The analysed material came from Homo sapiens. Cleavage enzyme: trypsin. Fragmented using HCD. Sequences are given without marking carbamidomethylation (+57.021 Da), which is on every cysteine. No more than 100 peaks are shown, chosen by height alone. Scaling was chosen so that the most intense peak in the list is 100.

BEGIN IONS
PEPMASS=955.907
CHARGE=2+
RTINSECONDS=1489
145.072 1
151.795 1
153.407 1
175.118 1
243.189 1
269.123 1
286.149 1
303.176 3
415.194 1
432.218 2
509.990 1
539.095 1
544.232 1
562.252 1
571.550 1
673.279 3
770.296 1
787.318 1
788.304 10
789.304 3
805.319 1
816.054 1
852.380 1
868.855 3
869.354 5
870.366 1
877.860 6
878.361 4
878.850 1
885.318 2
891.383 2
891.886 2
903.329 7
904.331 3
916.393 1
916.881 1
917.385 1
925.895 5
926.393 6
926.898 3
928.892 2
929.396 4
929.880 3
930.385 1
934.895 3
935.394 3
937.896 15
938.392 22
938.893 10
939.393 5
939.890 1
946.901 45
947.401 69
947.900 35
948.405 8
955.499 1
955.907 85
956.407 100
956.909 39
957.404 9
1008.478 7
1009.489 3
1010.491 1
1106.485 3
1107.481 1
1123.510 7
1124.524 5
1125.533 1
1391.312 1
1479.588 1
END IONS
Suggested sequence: EREEEDDYRQEEQR (confidence 99%)
Modifications: none; Formula: C75H115N25O34; Monoisotopic mass: 1909.8038 Da; Explained intensity: 81%; Protein: Cell surface A33 antigen (GPA33, Q99795); Residues: 294-307; Protein's organism: Homo sapiens; Stretches of unproven order: Y8-E11
Annotated peaks: [(175.118, "y(1)"), (269.123, "b(2)-NH3"), (286.149, "b(2)"), (303.176, "y(2)"), (415.194, "b(3)"), (432.218, "y(3)"), (544.232, "b(4)"), (562.252, "y(8) 2+"), (673.279, "b(5)"), (770.296, "b(6)-H2O"), (788.304, "b(6)"), (789.304, "b(6) 13C"), (868.855, "b(13) 2+"), (869.354, "b(13) 2+ 13C"), (885.318, "b(7)-H2O"), (891.383, "y(13) 2+"), (891.886, "y(13) 2+ 13C"), (903.329, "b(7)"), (904.331, "b(7) 13C"), (946.901, "precursor-H2O 2+"), (947.401, "precursor-NH3 2+"), (947.900, "precursor-NH3 2+ 13C"), (948.405, "precursor-NH3 2+ 13C2"), (955.907, "precursor 2+"), (956.407, "precursor 2+ 13C"), (956.909, "precursor 2+ 13C2"), (957.404, "precursor 2+ 13C3"), (1008.478, "y(7)"), (1009.489, "y(7) 13C"), (1010.491, "y(7) 13C2"), (1106.485, "y(8)-NH3"), (1107.481, "y(8)-NH3 13C"), (1123.510, "y(8)"), (1479.588, "b(11)")]